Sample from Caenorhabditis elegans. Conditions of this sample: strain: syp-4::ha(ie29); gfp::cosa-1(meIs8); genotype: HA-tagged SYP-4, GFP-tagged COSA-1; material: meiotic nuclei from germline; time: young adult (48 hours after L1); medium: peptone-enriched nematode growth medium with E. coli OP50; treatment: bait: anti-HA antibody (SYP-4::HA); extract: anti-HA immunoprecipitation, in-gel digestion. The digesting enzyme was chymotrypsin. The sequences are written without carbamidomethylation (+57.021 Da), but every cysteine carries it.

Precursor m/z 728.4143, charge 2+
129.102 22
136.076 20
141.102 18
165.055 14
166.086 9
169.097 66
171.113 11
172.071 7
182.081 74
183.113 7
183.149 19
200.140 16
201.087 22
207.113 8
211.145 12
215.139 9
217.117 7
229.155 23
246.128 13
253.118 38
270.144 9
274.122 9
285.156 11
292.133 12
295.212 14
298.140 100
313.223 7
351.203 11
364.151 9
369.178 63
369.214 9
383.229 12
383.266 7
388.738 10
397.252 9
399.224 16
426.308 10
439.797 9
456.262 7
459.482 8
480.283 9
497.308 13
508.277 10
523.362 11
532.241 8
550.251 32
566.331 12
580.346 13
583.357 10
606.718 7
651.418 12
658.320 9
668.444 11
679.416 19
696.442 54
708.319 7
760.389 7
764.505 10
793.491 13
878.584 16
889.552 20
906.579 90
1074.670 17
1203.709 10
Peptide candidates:
- AKIIGNVPLPAEAY (firm)
Monoisotopic mass: 1454.8133 Da | Intensity explained: 73% | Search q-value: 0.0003 | Protein match: Importin N-terminal domain-containing protein (imb-3, Q9N5V3) | Location: 969-982 | Organism: Caenorhabditis elegans | Measured neutral mass: 1454.814 Da | Order taken from the database: A1-K2, G5-V7, P10-A11
Peak labels:
* 136.076 = immonium Y
* 141.102 = internal-PA-CO
* 169.097 = internal-PA
* 171.113 = internal-IG
* 172.071 = internal-GN
* 182.081 = y1
* 183.113 = b2-NH3
* 183.149 = internal-PL-CO
* 200.140 = b2
* 201.087 = internal-AE
* 211.145 = internal-PL
* 253.118 = y2
* 285.156 = internal-IGN
* 295.212 = b3-H2O
* 298.140 = internal-PAE
* 313.223 = b3
* 364.151 = y3-H2O
* 369.178 = internal-PAEA
* 388.738 = b8-NH3++
* 397.252 = b8++
* 426.308 = b4
* 508.277 = internal-PLPAE
* 532.241 = y5-H2O
* 550.251 = y5
* 580.346 = b6-NH3
* 668.444 = a7
* 679.416 = b7-NH3
* 696.442 = b7
* 760.389 = y7
* 793.491 = b8
* 878.584 = a9
* 889.552 = b9-NH3
* 906.579 = b9
* 1074.670 = b11
* 1203.709 = b12